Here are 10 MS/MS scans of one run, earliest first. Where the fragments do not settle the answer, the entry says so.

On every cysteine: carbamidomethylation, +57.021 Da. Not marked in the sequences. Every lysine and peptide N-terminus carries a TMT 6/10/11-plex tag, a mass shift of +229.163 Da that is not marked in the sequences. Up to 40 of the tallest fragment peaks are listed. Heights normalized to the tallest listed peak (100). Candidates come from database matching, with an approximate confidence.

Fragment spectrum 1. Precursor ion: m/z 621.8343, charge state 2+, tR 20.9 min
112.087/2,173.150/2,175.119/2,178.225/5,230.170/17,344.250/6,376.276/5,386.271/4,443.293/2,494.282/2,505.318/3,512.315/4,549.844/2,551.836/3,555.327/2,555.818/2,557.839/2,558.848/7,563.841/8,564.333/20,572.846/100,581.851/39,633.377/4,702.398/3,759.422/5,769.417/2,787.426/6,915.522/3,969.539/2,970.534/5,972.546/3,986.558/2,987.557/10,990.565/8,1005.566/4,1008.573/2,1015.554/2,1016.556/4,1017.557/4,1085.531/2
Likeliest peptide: not identified

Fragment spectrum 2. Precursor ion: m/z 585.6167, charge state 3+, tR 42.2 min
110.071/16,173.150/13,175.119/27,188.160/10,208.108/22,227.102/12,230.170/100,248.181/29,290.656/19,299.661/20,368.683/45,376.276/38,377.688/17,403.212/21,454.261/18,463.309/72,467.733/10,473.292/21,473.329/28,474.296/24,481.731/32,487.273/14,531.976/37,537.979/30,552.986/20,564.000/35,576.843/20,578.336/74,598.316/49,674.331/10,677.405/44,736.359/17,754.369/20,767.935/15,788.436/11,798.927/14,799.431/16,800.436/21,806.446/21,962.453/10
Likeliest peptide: SHSGSS(ph)PEVDSK (moderate, 75%); else SHSGS(ph)SPEVDSK (very low, 15%); else SHS(ph)GSSPEVDSK (very low, 5%)
Taxon: Mus musculus
Annotated peaks (best match): 376.276 = y1 +K, 463.309 = y2 +S, 578.336 = y3 +D, 677.405 = y4 +V, 806.446 = y5 +E, 454.261 = b2 +SH, 598.316 = b4 +SG, 299.661 = b4^2, 788.436 = y5-H2O, 290.656 = b4-H2O^2, 754.369 = b6-H3PO4, 377.688 = b6-H3PO4^2, 110.071 = imm H, 230.170 = whole tag

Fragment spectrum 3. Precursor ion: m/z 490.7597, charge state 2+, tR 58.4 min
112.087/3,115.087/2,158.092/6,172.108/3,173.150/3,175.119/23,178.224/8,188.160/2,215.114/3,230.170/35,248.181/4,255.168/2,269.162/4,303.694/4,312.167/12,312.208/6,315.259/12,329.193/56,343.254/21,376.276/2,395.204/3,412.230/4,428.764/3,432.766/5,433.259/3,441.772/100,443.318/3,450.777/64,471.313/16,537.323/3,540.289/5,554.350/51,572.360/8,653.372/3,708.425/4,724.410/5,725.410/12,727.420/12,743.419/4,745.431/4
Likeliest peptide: AAVT(ph)PGR (very low, 30%)
Annotated peaks: 175.119 = y1 +R, 329.193 = y3 +PG, 471.313 = b3 +AAV, 158.092 = y1-NH3, 215.114 = y2-NH3, 312.167 = y3-NH3, 412.230 = y4-H3PO4, 554.350 = b4-H3PO4, 708.425 = b6-H3PO4, 443.318 = a3, 441.772 = precursor-H3PO4^2, 112.087 = imm R-NH3, 230.170 = whole tag

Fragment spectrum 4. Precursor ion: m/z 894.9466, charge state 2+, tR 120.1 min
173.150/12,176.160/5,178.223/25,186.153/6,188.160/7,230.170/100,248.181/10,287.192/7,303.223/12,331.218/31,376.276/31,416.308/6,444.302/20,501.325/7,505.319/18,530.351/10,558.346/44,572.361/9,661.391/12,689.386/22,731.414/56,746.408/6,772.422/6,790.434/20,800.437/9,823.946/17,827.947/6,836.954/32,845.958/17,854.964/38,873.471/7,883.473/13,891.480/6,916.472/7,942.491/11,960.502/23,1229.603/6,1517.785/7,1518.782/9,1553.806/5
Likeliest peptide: TLNMTTS(ph)PEEK (very high, 99%)
Calculated monoisotopic mass: 1787.8782 Da
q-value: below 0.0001
Taxon: Mus musculus
Order not fixed by the main ion series: P8-E9
Annotated peaks: 376.276 = y1 +K, 505.319 = y2 +E, 731.414 = y4 +PE, 331.218 = b1 +T, 444.302 = b2 +L, 558.346 = b3 +N, 689.386 = b4 +M, 790.434 = b5 +T, 891.480 = b6 +T, 800.437 = y5-H3PO4, 772.422 = b5-H2O, 873.471 = b6-H2O, 960.502 = b7-H3PO4, 303.223 = a1, 416.308 = a2, 530.351 = a3, 661.391 = a4, 845.958 = precursor-H3PO4^2, 230.170 = whole tag

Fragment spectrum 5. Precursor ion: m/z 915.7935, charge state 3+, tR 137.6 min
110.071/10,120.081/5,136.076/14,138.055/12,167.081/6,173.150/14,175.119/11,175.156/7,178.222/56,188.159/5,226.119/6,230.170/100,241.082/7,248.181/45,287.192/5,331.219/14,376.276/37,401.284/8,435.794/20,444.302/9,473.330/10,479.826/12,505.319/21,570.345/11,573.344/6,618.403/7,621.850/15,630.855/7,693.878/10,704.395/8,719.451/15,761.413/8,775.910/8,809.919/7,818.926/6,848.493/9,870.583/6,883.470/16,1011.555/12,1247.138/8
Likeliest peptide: TIKS(ph)PCDSGYSYETIEK (very high, 98%)
Calculated monoisotopic mass: 2744.3589 Da
Taxon: Mus musculus
Order not fixed by the main ion series: S4-S11
Annotated peaks: 376.276 = y1 +K, 505.319 = y2 +E, 618.403 = y3 +I, 719.451 = y4 +T, 848.493 = y5 +E, 1011.555 = y6 +Y, 331.219 = b1 +T, 444.302 = b2 +I, 401.284 = b3^2 +K, 870.583 = b4-H3PO4, 435.794 = b4-H3PO4^2, 621.850 = b7-H3PO4^2, 693.878 = b9-H3PO4^2, 818.926 = b11-H3PO4^2, 136.076 = imm Y, 230.170 = whole tag

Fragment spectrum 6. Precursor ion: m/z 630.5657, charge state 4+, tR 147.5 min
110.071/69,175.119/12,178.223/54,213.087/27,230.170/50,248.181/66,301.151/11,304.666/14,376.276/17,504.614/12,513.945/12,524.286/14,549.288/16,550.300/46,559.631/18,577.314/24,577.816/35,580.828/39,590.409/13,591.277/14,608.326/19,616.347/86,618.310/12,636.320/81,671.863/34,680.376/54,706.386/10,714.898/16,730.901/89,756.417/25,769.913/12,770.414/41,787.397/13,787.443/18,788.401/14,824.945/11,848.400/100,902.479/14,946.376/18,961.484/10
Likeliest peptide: S(ph)YSSPDITQALQEEEKR (low, 40%); else SYSS(ph)PDITQALQEEEKR (very low, 30%); else SYS(ph)SPDITQALQEEEKR (very low, 30%)
Taxon: Mus musculus
Annotated peaks (best match): 175.119 = y1 +R, 524.286 = y6^2, 580.828 = y7^2 +L, 616.347 = y8^2 +A, 680.376 = y9^2 +Q, 730.901 = y10^2 +T, 787.443 = y11^2 +I, 946.376 = b6, 902.479 = y5-NH3, 671.863 = y9-NH3^2, 549.288 = b3-H3PO4, 636.320 = b4-H3PO4, 848.400 = b6-H3PO4, 961.484 = b7-H3PO4, 213.087 = int. PD, 301.151 = int. TQA, 230.170 = whole tag

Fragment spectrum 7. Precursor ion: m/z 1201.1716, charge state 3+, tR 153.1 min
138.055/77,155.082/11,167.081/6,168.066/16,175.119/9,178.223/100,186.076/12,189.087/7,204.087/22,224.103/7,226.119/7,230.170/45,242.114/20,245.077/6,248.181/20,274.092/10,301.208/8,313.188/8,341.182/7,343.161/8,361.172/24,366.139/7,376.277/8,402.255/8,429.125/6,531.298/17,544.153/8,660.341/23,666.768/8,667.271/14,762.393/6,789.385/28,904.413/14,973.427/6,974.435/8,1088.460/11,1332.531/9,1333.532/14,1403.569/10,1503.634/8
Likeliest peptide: ATEEEDS(ph)DEDAVLAPSGVTGAGTGDEGDGQAPGST (high, 90%)
Calculated monoisotopic mass: 3600.4951 Da
Taxon: Mus musculus
Order not fixed by the main ion series: S7-A31, P32-T35
Annotated peaks: 361.172 = y4, 301.208 = b1 +A, 402.255 = b2 +T, 531.298 = b3 +E, 660.341 = b4 +E, 789.385 = b5 +E, 904.413 = b6 +D, 189.087 = y2-H2O, 343.161 = y4-H2O, 973.427 = b7-H3PO4, 1088.460 = b8-H3PO4, 1332.531 = b10-H3PO4, 1403.569 = b11-H3PO4, 224.103 = int. PSG-H2O, 226.119 = int. APG, 242.114 = int. PSG, 341.182 = int. PSGV, 230.170 = whole tag, 1333.532 = b10-H3PO4 M+1

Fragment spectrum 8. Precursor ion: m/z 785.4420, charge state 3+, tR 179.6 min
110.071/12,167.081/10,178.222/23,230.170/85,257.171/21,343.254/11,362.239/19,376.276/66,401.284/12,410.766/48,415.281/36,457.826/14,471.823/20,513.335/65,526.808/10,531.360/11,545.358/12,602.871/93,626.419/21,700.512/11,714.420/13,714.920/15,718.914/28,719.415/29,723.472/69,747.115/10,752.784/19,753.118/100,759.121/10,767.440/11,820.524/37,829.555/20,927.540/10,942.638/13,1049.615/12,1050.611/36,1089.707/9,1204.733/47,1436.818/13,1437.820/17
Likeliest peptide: LKELFDYS(ph)PPLHK (very high, 99%)
Calculated monoisotopic mass: 2353.3056 Da
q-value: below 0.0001
Taxon: Mus musculus
Order not fixed by the main ion series: Y7-S8
Annotated peaks: 376.276 = y1 +K, 513.335 = y2 +H, 257.171 = y2^2, 626.419 = y3 +L, 723.472 = y4 +P, 362.239 = y4^2, 820.524 = y5 +P, 410.766 = y5^2, 343.254 = b1 +L, 700.512 = b2 +K, 829.555 = b3 +E, 415.281 = b3^2, 942.638 = b4 +L, 471.823 = b4^2, 1089.707 = b5 +F, 545.358 = b5^2, 1204.733 = b6 +D, 602.871 = b6^2, 526.808 = y7-H3PO4^2, 1436.818 = b8-H3PO4, 718.914 = b8-H3PO4^2, 767.440 = b9-H3PO4^2, 752.784 = precursor-H3PO4^3, 110.071 = imm H, 230.170 = whole tag, 719.415 = b8-H3PO4^2 M+1, 1437.820 = b8-H3PO4 M+1

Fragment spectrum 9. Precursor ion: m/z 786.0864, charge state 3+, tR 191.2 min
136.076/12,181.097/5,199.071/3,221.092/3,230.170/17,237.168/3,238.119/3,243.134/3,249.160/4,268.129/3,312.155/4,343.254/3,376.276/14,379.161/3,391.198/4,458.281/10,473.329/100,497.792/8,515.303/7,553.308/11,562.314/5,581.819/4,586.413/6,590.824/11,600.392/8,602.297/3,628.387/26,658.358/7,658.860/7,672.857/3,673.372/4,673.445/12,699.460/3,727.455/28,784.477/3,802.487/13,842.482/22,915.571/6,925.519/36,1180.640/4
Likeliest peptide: LDGLVDT(ph)PTGYIESLPK (high, 90%); else LDGLVDTPT(ph)GYIESLPK (very low, 5%)
Calculated monoisotopic mass: 2355.2380 Da
Taxon: Mus musculus
Order not fixed by the main ion series: T7-Y11
Annotated peaks (best match): 376.276 = y1 +K, 473.329 = y2 +P, 237.168 = y2^2, 586.413 = y3 +L, 673.445 = y4 +S, 802.487 = y5 +E, 915.571 = y6 +I, 343.254 = b1 +L, 458.281 = b2 +D, 515.303 = b3 +G, 628.387 = b4 +L, 727.455 = b5 +V, 842.482 = b6 +D, 784.477 = y5-H2O, 925.519 = b7-H3PO4, 1180.640 = b10-H3PO4, 600.392 = a4, 699.460 = a5, 221.092 = int. GY, 243.134 = int. IE, 136.076 = imm Y, 230.170 = whole tag

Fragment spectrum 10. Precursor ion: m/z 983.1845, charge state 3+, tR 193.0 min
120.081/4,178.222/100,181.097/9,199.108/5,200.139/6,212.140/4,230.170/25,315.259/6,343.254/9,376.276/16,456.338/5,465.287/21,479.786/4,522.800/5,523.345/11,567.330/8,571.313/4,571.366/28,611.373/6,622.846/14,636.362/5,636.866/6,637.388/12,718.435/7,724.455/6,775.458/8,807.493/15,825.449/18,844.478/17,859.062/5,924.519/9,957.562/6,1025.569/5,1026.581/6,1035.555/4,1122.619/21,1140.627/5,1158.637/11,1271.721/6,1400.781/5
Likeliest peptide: LLDFGS(ph)LSNLQVTQPTVGMNFK (moderate, 80%); else LLDFGSLS(ph)NLQVTQPTVGMNFK (very low, 15%)
Taxon: Mus musculus
Annotated peaks (best match): 376.276 = y1 +K, 523.345 = y2 +F, 637.388 = y3 +N, 825.449 = y5 +GM, 924.519 = y6 +V, 1025.569 = y7 +T, 1122.619 = y8 +P, 343.254 = b1 +L, 456.338 = b2 +L, 571.366 = b3 +D, 718.435 = b4 +F, 775.458 = b5 +G, 844.478 = b6-H3PO4, 957.562 = b7-H3PO4, 1158.637 = b9-H3PO4, 1271.721 = b10-H3PO4, 315.259 = a1, 181.097 = int. PT-H2O, 199.108 = int. PT, 120.081 = imm F, 230.170 = whole tag, 1026.581 = y7 M+1

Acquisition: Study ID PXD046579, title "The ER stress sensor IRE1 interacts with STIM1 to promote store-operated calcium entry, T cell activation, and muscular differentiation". The material is from Mus musculus. Conditions of this sample: strain: mouse embryonic fibroblasts; material: cells; medium: 25 mM glucose medium; extract: Fe-NTA phosphopeptide enrichment; mixed genotypes: IRE1 knockout and IRE1 knockout with IRE1-HA re-expression. The protease used was trypsin. The instrument was Orbitrap Fusion Lumos, and the fragmentation method was HCD.